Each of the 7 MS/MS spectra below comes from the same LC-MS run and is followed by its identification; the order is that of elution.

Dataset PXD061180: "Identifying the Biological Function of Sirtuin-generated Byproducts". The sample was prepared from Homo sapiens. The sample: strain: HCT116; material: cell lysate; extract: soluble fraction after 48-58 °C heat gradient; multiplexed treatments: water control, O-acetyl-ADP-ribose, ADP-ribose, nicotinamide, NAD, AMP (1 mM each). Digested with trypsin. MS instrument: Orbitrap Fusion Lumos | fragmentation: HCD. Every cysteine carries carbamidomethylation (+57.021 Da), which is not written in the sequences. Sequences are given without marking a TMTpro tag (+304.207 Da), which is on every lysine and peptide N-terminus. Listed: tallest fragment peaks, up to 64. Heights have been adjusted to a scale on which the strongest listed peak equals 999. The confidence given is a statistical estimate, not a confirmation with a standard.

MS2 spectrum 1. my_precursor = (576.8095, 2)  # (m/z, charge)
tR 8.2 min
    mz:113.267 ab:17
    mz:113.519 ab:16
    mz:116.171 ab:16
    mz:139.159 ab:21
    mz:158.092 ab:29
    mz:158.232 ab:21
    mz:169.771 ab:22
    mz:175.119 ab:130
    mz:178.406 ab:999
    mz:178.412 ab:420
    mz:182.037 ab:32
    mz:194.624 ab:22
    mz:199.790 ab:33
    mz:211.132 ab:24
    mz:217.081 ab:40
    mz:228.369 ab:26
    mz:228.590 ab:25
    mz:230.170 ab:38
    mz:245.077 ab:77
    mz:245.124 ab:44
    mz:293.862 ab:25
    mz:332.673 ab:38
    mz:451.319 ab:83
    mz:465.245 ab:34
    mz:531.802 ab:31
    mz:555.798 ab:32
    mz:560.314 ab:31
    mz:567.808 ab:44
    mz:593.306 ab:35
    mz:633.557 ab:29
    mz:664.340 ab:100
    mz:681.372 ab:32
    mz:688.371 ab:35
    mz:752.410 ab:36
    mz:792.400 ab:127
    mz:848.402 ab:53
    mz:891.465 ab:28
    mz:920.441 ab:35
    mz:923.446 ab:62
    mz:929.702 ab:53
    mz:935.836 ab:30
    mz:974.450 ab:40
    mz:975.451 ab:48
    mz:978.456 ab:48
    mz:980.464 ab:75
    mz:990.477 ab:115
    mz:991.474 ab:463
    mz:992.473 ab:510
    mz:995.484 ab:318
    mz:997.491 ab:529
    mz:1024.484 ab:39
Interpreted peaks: {"y1+ +R": 175.119, "y5+": 560.314, "y6+ +Q": 688.371, "b1+ +C": 465.245, "b2+ +Q": 593.306, "b3+ +A": 664.340, "b4+ +Q": 792.400, "b5+ +V": 891.465, "y1-NH3+": 158.092, "y2-NH3+": 245.124, "parent-H2O++": 567.808}
Candidate sequences:
- CQAQVSR [probable, 90%]
Calculated mass: 1151.6042 Da
Error: +0.2 ppm
From protein: 6-pyruvoyl tetrahydrobiopterin synthase (PTS, Q03393)

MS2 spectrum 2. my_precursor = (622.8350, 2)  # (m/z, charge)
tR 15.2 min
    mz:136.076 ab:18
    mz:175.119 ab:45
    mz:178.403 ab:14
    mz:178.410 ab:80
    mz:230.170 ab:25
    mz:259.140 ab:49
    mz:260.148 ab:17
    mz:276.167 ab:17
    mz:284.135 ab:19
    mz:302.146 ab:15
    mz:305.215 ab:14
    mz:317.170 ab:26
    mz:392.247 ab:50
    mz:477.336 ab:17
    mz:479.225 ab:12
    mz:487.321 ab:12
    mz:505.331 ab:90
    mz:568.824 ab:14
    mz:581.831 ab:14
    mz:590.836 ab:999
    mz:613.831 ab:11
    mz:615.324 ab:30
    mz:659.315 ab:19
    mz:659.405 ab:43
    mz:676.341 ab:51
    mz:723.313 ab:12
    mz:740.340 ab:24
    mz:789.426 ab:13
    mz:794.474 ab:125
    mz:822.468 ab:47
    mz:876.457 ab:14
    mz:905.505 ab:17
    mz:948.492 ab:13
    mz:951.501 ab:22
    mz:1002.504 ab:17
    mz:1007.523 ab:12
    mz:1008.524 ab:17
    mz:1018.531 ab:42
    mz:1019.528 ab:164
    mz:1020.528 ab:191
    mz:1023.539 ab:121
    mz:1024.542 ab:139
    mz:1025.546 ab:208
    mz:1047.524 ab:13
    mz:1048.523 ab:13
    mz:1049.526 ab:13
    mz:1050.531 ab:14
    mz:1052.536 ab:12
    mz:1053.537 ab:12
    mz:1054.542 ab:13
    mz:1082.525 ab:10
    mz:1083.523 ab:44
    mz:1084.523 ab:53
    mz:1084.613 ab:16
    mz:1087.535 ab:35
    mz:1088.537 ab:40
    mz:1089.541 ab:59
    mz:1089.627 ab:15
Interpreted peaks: {"y1+ +R": 175.119, "y2+ +T": 276.167, "y6+": 740.340, "b1+ +S": 392.247, "b2+ +L": 505.331, "b4+ +PG": 659.405, "b5+ +Y": 822.468, "y2-NH3+": 259.140, "y6-CH4SO+": 676.341, "y6-NH3+": 723.313, "y7-CH4SO+": 789.426, "b2-H2O+": 487.321, "b6-CH4SO+": 905.505, "b6-H2O+": 951.501, "b7-H2O+": 1052.536, "a2+": 477.336, "a5+": 794.474, "parent-CH4SO++": 590.836, "parent-H2O++": 613.831, "immonium Y": 136.076, "tag ion": 305.215, "b7-H2O+ isotope": 1053.537, "b7-H2O+ 2nd isotope": 1054.542}
Candidate sequences:
- SLPGYM(ox)TR [probable, 90%]
Calculated mass: 1243.6555 Da
Error: -0.1 ppm
From protein: Isocitrate dehydrogenase [NAD] subunit beta, mitochondrial (IDH3B, O43837)

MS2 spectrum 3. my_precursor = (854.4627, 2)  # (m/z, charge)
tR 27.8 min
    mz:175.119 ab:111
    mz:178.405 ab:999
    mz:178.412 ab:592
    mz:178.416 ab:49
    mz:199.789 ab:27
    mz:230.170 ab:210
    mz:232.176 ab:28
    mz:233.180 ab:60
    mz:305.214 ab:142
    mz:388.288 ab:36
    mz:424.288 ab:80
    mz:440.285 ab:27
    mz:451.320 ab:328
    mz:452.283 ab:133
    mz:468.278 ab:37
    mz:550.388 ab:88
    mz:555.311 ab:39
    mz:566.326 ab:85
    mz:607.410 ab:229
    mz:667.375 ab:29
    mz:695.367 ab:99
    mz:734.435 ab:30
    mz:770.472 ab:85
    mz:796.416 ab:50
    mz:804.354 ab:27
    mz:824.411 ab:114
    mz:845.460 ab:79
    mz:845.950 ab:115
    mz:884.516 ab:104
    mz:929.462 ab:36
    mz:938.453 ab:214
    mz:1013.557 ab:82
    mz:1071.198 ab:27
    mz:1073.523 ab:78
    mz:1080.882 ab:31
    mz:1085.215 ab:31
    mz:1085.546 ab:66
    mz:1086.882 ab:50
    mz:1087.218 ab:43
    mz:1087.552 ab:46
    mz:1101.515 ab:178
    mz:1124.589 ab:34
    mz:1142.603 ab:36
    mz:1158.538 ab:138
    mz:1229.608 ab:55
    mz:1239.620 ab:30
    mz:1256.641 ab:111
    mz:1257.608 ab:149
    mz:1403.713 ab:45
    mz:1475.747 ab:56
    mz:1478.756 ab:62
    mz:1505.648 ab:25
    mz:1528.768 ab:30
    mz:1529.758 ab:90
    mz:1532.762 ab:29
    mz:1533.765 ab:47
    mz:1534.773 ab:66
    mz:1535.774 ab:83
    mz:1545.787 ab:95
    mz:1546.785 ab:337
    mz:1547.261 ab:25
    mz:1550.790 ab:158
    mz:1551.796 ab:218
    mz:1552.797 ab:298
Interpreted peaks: {"y1+ +K": 451.320, "y2+ +V": 550.388, "y3+ +G": 607.410, "y4+ +Y": 770.472, "y5+ +N": 884.516, "y6+ +E": 1013.557, "y7+ +E": 1142.603, "y8+ +N": 1256.641, "b1+ +F": 452.283, "b2+ +N": 566.326, "b3+ +E": 695.367, "b4+ +E": 824.411, "b5+ +N": 938.453, "b6+ +Y": 1101.515, "b7+ +G": 1158.538, "b8+ +V": 1257.608, "y7-H2O+": 1124.589, "a1+": 424.288, "a3+": 667.375, "a4+": 796.416, "a6+": 1073.523, "a8+": 1229.608, "parent-H2O++": 845.460, "parent-NH3++": 845.950, "tag ion": 305.214}
Candidate sequences:
- FNEENYGVK [confident, 99%]
Calculated mass: 1706.9125 Da
Error: -1.0 ppm
From protein: Ataxin-2-like protein (ATXN2L, Q8WWM7)

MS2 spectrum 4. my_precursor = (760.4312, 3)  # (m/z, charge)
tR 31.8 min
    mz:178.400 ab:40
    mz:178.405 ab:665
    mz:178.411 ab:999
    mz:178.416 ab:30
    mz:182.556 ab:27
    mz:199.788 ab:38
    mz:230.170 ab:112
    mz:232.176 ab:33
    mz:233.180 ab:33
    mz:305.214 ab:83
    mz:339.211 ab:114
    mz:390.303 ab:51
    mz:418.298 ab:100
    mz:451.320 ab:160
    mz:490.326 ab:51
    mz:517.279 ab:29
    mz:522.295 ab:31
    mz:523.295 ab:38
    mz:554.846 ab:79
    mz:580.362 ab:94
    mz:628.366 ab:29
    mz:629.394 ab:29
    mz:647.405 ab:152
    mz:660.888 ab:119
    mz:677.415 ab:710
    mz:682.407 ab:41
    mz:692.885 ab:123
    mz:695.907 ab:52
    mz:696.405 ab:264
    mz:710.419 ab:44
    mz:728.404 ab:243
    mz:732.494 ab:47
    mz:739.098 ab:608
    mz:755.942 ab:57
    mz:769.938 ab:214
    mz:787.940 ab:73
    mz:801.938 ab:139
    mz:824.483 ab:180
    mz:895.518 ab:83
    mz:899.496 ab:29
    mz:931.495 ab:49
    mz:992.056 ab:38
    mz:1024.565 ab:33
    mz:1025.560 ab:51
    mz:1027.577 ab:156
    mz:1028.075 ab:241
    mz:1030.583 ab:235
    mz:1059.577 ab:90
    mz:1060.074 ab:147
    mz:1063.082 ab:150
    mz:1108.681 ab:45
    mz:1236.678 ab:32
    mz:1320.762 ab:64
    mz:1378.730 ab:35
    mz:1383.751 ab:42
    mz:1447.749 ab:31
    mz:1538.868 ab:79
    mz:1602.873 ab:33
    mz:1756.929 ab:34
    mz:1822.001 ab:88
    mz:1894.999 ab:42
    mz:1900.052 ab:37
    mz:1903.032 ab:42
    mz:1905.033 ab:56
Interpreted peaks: {"y1+ +K": 451.320, "y2+ +E": 580.362, "y3+ +P": 677.415, "y3++": 339.211, "y4+ +F": 824.483, "y5+ +A": 895.518, "y6+ +E": 1024.565, "y10++": 931.495, "b1+ +I": 418.298, "b3++ +KE": 490.326, "b4+ +E": 1108.681, "b4++": 554.846, "b5++ +M(ox)": 628.366, "b6++ +E": 692.885, "b7++ +A": 728.404, "b8+ +F": 1602.873, "b8++": 801.938, "y10-CH4SO++": 899.496, "b6-CH4SO+": 1320.762, "b8-CH4SO+": 1538.868, "a1+": 390.303, "parent-CH4SO+++": 739.098, "tag ion": 305.214}
Candidate sequences:
- IKEEM(ox)EAFPEK [confident, 99%]
Calculated mass: 2278.2701 Da
Error: +0.8 ppm
From protein: Proteasome assembly chaperone 4 (PSMG4, Q5JS54)

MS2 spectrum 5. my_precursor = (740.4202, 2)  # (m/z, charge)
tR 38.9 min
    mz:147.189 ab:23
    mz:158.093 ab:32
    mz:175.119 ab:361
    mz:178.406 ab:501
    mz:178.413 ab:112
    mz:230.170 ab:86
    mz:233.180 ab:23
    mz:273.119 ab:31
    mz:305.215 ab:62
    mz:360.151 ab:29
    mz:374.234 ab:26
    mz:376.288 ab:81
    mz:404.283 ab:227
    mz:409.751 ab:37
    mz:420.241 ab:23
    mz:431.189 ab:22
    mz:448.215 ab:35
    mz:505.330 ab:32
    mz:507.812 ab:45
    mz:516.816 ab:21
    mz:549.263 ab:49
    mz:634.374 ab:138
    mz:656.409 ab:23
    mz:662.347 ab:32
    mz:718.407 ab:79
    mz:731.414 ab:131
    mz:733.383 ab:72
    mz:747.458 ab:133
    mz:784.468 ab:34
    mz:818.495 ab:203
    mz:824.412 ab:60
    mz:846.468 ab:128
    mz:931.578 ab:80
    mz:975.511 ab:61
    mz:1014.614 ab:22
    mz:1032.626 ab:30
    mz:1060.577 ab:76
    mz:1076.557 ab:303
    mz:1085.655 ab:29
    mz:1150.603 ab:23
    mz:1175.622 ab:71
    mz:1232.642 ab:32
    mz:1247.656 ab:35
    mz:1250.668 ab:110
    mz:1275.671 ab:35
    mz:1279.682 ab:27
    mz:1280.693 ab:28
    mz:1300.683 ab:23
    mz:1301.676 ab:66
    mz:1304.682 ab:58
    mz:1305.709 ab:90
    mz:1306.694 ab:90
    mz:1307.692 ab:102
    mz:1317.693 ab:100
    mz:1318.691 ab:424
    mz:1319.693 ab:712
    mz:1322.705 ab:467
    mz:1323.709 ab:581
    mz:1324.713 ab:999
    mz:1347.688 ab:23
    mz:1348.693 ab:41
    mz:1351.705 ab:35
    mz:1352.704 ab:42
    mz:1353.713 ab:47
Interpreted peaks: {"y1+ +R": 175.119, "y4+ +ASD": 448.215, "y5+ +T": 549.263, "y6+ +L": 662.347, "y7+ +A": 733.383, "y8+ +L": 846.468, "y9+ +E": 975.511, "y10+ +T": 1076.557, "b1+ +V": 404.283, "b2+ +T": 505.330, "b3+ +E": 634.374, "b4+ +L": 747.458, "b5+ +A": 818.495, "b6+ +L": 931.578, "b7+ +T": 1032.626, "y1-NH3+": 158.093, "y2-NH3+": 273.119, "y3-NH3+": 360.151, "y4-NH3+": 431.189, "b7-H2O+": 1014.614, "b8-H2O+": 1085.655, "a1+": 376.288, "parent-H2O++": 731.414, "tag ion": 305.215}
Candidate sequences:
- VTELALTASDR [confident, 99%]
Calculated mass: 1478.8265 Da
Error: -0.4 ppm
From protein: DNA-dependent protein kinase catalytic subunit (PRKDC, P78527)

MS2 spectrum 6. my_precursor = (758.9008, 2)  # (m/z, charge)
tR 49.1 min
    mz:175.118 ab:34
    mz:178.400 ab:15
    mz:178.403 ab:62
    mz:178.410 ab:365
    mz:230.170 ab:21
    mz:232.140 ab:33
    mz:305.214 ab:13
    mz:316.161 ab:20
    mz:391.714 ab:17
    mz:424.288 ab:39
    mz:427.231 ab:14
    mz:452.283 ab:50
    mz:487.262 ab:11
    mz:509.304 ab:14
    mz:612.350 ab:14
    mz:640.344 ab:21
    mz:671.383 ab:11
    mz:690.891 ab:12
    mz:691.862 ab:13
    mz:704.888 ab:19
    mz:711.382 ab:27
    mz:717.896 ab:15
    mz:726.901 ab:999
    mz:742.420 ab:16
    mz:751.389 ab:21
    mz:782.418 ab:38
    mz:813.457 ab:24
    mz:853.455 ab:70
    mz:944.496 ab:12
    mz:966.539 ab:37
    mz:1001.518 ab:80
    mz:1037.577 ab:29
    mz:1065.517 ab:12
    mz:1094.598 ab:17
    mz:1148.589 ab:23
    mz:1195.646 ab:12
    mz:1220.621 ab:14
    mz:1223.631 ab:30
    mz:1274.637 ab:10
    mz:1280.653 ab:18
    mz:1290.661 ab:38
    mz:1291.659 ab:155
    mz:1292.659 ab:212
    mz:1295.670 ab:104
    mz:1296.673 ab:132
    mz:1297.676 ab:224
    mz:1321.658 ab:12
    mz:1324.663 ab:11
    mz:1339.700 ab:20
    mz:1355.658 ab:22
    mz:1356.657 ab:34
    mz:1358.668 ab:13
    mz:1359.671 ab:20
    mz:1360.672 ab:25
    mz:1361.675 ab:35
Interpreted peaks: {"y1+ +R": 175.118, "y11+": 1065.517, "b1+ +F": 452.283, "b2+ +G": 509.304, "b3+ +M": 640.344, "b4+ +A": 711.382, "b5+ +A": 782.418, "b6+ +A": 853.455, "b7+ +L": 966.539, "b8+ +A": 1037.577, "b9+ +G": 1094.598, "b10+ +T": 1195.646, "y5-CH4SO+": 487.262, "y7-CH4SO+": 671.383, "y8-CH4SO+": 742.420, "y9-CH4SO+": 813.457, "y10-CH4SO+": 944.496, "y11-CH4SO+": 1001.518, "b11-H2O+": 1324.663, "a1+": 424.288, "a3+": 612.350, "parent-CH4SO++": 726.901, "tag ion": 305.214}
Candidate sequences:
- FGMAAALAGTM(ox)R [probable, 90%]
Calculated mass: 1515.7862 Da
Error: +0.5 ppm
From protein: Very long-chain specific acyl-CoA dehydrogenase, mitochondrial (ACADVL, P49748)

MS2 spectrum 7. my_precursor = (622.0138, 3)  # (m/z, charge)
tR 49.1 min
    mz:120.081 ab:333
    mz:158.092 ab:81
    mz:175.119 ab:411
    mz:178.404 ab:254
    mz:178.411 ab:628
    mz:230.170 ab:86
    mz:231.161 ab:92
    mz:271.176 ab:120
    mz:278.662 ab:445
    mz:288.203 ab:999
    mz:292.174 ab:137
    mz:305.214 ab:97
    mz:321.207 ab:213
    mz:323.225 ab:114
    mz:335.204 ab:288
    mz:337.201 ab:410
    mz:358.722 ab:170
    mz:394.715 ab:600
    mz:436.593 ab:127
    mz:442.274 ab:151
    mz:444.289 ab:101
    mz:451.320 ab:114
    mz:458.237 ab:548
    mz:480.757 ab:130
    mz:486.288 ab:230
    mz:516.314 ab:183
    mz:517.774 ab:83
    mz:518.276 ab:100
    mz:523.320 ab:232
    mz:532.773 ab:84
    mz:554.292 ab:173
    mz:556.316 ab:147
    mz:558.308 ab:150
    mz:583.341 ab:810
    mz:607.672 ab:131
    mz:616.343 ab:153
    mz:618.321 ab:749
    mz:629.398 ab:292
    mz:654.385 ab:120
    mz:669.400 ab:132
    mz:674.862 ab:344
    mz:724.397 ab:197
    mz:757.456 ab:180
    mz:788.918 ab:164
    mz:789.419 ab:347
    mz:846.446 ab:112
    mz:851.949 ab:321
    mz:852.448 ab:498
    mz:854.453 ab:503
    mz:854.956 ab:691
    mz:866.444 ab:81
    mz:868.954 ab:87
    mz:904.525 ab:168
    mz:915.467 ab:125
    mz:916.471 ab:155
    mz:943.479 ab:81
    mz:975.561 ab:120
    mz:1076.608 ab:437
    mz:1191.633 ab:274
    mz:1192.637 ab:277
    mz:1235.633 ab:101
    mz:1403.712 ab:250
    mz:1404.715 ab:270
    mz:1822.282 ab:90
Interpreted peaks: {"y1+ +R": 175.119, "y2+ +L": 288.203, "y4+ +VE": 516.314, "y5+ +I": 629.398, "y6+ +Q": 757.456, "y7+ +F": 904.525, "y8+ +A": 975.561, "y9+ +T": 1076.608, "y10+ +D": 1191.633, "y12+ +PD": 1403.712, "b1++ +R": 231.161, "b3++ +PD": 337.201, "b4++ +D": 394.715, "b6++ +TA": 480.757, "b7++ +F": 554.292, "b8+ +Q": 1235.633, "b8++": 618.321, "b9++ +I": 674.862, "b10++ +V": 724.397, "b11++ +E": 788.918, "y1-NH3+": 158.092, "y2-NH3+": 271.176, "b6-NH3+": 943.479, "parent-NH3+++": 616.343, "immonium F": 120.081, "tag ion": 305.214, "y10+ isotope": 1192.637, "y12+ isotope": 1404.715}
Candidate sequences:
- RPDDTAFQIVELR [confident, 99%]
Calculated mass: 1863.0175 Da
Error: +1.1 ppm
From protein: SUN domain-containing protein 1 (SUN1, O94901)